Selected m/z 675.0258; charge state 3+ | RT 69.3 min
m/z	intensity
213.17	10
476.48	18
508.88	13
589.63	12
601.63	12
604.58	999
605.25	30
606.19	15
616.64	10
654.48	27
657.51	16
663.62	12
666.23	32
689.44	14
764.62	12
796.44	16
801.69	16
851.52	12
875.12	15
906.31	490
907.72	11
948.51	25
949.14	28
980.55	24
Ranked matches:
* LVPSVDALLDM[Oxidation]GHGVNLTR (0.60)
Neutral mass: 2022.056 Da
Labelled peaks:
mz,ion
906.31,y17++
604.58,y17+++
605.25,b12-H2O++
654.48,a7+

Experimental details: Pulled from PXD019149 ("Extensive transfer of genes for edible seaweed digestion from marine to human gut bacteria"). The sample was prepared from Bacteroides thetaiotaomicron. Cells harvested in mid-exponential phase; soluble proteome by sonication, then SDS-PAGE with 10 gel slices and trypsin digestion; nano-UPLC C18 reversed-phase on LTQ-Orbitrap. Conditions of this sample: strain: 3731. Enzyme used for proteolysis: trypsin. Spectra were acquired by CID fragmentation; the instrument was LTQ Orbitrap Classic. Expect fragment mass errors of up to 0.5 m/z.